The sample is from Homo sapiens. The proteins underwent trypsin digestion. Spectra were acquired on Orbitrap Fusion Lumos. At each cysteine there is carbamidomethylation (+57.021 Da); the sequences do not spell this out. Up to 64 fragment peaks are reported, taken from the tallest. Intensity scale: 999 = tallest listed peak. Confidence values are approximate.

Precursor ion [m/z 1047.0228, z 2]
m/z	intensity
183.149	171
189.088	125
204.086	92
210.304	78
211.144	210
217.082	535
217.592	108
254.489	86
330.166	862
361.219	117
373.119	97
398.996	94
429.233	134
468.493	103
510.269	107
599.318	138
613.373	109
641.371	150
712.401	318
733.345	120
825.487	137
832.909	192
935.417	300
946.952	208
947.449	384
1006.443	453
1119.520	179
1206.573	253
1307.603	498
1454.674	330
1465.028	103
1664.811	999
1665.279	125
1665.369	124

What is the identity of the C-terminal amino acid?
The residue is arginine (R).

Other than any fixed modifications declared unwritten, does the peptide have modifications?
No modifications to list.

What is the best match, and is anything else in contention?
SEIVPLFTSLASDEQDSVR (99%)

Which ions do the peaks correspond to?
183.149 = int(PL-CO); 189.088 = a2; 211.144 = int(PL); 217.082 = b2; 330.166 = b3; 361.219 = y3; 429.233 = b4; 733.345 = y6; 832.909 = y15(2+); 1006.443 = y9; 1119.520 = y10; 1307.603 = y12; 1454.674 = y13; 1664.811 = y15

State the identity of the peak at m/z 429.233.
The peak at m/z 429.233 is assigned to b4, which represents the first 4 residues (SEIV), charge 1+.

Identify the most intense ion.
The peak at m/z 1664.811 belongs to y15, i.e. the last 15 residues (PLFTSLASDEQDSVR), charge 1+.

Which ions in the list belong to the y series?
y3, y6, y9, y10, y12, y13 and y15.